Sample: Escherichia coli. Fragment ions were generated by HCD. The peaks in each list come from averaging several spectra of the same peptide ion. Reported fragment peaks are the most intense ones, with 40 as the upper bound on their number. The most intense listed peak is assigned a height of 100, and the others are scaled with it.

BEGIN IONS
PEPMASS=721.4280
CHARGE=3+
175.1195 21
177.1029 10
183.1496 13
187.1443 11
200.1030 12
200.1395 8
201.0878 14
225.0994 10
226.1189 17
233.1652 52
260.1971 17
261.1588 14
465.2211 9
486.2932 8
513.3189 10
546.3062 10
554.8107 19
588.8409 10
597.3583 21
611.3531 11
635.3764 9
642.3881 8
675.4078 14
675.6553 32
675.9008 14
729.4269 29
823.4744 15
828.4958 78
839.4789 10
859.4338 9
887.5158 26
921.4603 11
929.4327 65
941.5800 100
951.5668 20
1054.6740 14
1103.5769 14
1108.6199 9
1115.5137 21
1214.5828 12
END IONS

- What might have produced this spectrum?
  1. FIKKYSINNIIVSRPEIK 99%

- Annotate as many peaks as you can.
  - a2, 233.1652
- y2, 260.1971
- b2, 261.1588
- y4, 486.2932
- b9-NH3++, 546.3062
- b9++, 554.8107
- b10++, 611.3531
- y5, 642.3881
- y6, 729.4269
- y14++, 823.4744
- y7, 828.4958
- b15++, 887.5158
- y8, 941.5800
- y16++, 951.5668
- y9, 1054.6740
- b9, 1108.6199

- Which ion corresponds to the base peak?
  You are looking at y8 at m/z 941.5800, which corresponds to the last 8 residues (IVSRPEIK), charge 1+.

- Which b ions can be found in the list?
  b2, b9, b10 and b15.